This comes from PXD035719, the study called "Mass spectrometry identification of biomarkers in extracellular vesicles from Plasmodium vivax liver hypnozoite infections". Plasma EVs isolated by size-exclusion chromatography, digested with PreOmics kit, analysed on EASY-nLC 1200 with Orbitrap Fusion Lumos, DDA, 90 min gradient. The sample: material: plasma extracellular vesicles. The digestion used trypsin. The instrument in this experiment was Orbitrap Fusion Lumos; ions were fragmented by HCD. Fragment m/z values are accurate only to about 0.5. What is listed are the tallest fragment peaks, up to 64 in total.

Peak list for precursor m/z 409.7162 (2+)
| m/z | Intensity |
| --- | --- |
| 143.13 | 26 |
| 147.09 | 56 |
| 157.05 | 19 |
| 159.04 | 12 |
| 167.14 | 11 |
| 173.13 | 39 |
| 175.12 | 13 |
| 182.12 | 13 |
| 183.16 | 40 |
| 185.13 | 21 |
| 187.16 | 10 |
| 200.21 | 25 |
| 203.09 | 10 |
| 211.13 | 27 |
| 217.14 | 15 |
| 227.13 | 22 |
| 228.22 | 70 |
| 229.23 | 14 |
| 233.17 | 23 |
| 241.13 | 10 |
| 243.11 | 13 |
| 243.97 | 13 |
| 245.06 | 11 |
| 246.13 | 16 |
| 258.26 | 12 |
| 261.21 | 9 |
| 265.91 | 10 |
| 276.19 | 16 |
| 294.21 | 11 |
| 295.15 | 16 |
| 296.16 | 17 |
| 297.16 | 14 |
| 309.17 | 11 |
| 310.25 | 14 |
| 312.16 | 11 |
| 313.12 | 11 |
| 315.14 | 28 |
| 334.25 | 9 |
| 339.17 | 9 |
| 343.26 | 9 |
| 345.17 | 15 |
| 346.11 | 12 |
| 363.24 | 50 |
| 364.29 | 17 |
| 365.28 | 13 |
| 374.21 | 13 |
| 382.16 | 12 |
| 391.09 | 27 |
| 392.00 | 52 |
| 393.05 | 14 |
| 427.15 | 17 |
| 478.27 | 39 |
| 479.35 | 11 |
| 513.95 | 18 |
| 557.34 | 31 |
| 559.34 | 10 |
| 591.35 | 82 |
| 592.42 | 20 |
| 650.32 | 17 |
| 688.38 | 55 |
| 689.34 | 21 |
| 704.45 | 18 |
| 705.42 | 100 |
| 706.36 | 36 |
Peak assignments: y1 147.09, y2 276.19, y3 363.24, y4 478.27, y5 591.35, y6 705.42, b2 228.22, b2-17 211.13, a2 200.21, y3 13C 364.29, y4 13C 479.35, y5 13C 592.42, y6 13C 706.36
Best candidate: LNLDSEK (confidence 98%)
Modifications: none
Molecular formula: C34H59N9O14
Calculated mass: 817.4181 Da
Precursor error: -0.4 ppm
Peptide ends: one end was not made by the enzyme
Residues the ladder does not order: none